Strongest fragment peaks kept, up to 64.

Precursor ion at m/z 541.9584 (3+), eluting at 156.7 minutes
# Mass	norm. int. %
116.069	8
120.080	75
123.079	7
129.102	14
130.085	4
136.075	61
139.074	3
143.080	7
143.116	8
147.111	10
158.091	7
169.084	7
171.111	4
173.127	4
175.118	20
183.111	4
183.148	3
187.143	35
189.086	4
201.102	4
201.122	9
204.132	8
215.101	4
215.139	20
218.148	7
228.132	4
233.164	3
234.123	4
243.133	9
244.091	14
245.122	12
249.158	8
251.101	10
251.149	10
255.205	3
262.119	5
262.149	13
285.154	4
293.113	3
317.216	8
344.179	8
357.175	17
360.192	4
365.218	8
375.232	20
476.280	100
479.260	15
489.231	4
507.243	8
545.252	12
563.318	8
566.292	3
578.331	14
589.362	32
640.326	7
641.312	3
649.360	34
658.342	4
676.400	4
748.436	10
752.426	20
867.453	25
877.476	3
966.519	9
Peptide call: STLNELVDYITISR (99%)
Chemical formula: C71H118N18O25
Precursor error: +1.1 ppm
Explained intensity: 59%
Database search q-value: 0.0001
Measured neutral mass: 1622.853 Da
Peak identities:
175.118	y1
262.149	y2
375.232	y3
476.280	y4
589.362	y5
752.426	y6
867.453	y7
966.519	y8
479.260	y12+++
189.086	b2
545.252	b5
658.342	b6
158.091	y1-NH3
245.122	y2-NH3
640.326	b6-H2O
641.312	b6-NH3
173.127	int(IS-CO)
183.111	int(IS-H2O)
187.143	int(TL-CO)
201.122	int(IS)
215.101	int(VD)
215.139	int(TL)
228.132	int(LN)
243.133	int(EL)
244.091	int(NE)
357.175	int(LNE)
136.075	imm Y
Further peaks fit a co-eluting peptide: LHISDFSFLM(+15.99)VLGK, 3+, precursor 541.63. Ions: y1 147.111, y2 204.132, b2 251.149, y3 317.216, y5 563.318, b5 566.292, y6 676.400

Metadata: Organism: Mus musculus. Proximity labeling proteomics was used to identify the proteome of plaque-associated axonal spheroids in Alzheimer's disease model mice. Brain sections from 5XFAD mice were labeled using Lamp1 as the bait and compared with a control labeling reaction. Experimental condition: treatment: proximity labeling with Lamp1 bait. Digestion was done with trypsin. Acquisition: HCD on Q Exactive.